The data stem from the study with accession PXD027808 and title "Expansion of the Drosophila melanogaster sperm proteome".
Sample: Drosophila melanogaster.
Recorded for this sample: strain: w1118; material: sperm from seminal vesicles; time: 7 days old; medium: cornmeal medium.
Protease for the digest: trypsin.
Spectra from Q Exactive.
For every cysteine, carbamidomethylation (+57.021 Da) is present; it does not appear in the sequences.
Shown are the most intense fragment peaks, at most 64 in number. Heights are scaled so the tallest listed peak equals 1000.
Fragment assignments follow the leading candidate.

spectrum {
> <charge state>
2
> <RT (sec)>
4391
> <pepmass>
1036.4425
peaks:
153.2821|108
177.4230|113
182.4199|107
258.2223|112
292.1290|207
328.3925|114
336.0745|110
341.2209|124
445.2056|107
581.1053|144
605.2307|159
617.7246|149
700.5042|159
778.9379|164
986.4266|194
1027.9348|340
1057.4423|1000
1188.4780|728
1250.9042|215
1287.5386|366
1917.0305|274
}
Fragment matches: 986.43 is y8 | 1057.44 is y9 | 1188.48 is y10 | 1287.54 is y11 | 292.13 is b2 | 445.21 is b4-NH3 | 605.23 is b5-NH3 | 1027.93 is prec-NH3 2+
Candidate peptides:
1. QYLGCYVMACCAASVYR, 90%
Modifications: only the fixed ones; Monoisotopic mass: 2070.8784 Da; Mass error: -3.8 ppm; Bond coverage: 5 of 16; From protein: MIP05510p (CG12973, Q9VP43); Observed mass: 2070.870 Da; Order taken from the database: Q1-Y2, L3-Y6, C10-R17